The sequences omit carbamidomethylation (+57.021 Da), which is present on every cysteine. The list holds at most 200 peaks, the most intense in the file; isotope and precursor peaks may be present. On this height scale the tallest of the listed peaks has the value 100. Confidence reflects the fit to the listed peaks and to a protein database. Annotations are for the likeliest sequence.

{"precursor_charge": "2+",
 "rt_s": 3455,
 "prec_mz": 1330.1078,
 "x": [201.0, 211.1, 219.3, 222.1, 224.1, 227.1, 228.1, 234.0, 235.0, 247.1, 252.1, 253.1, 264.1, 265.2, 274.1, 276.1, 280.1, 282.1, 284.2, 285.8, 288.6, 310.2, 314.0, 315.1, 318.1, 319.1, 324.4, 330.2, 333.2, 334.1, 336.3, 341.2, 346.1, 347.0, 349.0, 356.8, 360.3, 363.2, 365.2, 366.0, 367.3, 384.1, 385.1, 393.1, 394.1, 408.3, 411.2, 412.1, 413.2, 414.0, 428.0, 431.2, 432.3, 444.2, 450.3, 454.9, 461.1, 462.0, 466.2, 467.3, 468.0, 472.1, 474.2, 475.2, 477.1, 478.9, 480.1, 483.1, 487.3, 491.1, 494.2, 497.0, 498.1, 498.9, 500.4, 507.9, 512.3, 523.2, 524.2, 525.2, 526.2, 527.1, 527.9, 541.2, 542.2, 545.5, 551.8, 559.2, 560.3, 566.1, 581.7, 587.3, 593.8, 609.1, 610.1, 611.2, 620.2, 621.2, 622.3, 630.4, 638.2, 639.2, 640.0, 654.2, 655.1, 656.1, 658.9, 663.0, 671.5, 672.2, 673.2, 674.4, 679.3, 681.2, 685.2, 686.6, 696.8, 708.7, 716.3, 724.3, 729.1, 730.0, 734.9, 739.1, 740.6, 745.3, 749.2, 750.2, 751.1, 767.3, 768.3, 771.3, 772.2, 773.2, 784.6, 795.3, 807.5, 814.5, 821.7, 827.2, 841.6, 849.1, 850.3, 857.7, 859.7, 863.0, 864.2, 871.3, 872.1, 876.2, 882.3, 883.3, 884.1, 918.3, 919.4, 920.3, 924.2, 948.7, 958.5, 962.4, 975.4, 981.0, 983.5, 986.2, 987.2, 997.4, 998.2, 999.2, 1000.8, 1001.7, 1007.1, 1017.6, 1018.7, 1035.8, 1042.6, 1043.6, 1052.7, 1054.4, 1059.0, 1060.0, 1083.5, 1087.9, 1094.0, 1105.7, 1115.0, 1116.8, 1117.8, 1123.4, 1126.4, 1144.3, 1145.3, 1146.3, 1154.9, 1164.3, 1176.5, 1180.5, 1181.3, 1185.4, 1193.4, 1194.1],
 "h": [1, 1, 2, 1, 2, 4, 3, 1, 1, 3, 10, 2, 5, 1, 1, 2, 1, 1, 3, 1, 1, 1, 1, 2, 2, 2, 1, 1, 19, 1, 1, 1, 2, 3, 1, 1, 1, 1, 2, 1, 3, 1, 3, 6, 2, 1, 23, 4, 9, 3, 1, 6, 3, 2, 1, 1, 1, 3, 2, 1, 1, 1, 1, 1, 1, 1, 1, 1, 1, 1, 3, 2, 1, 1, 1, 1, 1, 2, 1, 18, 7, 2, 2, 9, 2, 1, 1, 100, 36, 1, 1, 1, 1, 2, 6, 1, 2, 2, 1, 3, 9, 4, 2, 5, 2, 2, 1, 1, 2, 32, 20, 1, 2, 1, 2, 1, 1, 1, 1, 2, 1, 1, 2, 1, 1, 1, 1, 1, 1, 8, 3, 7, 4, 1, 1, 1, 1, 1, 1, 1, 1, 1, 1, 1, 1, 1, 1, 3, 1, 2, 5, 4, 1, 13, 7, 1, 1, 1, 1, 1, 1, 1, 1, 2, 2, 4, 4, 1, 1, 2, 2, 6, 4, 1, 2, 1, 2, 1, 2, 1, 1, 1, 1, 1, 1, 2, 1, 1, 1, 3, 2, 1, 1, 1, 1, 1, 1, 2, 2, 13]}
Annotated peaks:
333.2 y3
462.0 y4
559.2 y5
672.2 y6
771.3 y7
918.3 y8
1017.6 y9
411.2 b3
525.2 b4
638.2 b5
767.3 b6
882.3 b7
997.4 b8
1144.3 b9
444.2 y4-H2O
541.2 y5-H2O
654.2 y6-H2O
393.1 b3-H2O
620.2 b5-H2O
621.2 b5-NH3
412.1 b3 13C
526.2 b4 13C
560.3 y5 13C
622.3 b5-NH3 13C
639.2 b5 13C
655.1 y6-H2O 13C
768.3 b6 13C
772.2 y7 13C
883.3 b7 13C
919.4 y8 13C
1018.7 y9 13C
1145.3 b9 13C
Possible sequences:
* SWHNLEDDFDYGYVFVLPEGEK: 0.99
Theoretical neutral mass: 2658.1914 Da
Precursor error: +3.6 ppm
Bonds covered: 14 of 21
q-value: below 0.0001
Precursor neutral mass: 2658.201 Da
Order not fixed by the main ion series: S1-H3, D10-Y13, G20-K22

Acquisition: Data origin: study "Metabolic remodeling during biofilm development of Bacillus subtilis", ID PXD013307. The material is from Bacillus subtilis subsp. subtilis NCIB 3610 = ATCC 6051 = DSM 10. The sample: strain: NCIB 3610; material: pellicle biofilm cells; time: 28 h. The peptides result from digestion with trypsin. The spectra were recorded with HCD fragmentation. MS2 resolution: low (0.5 m/z tolerance).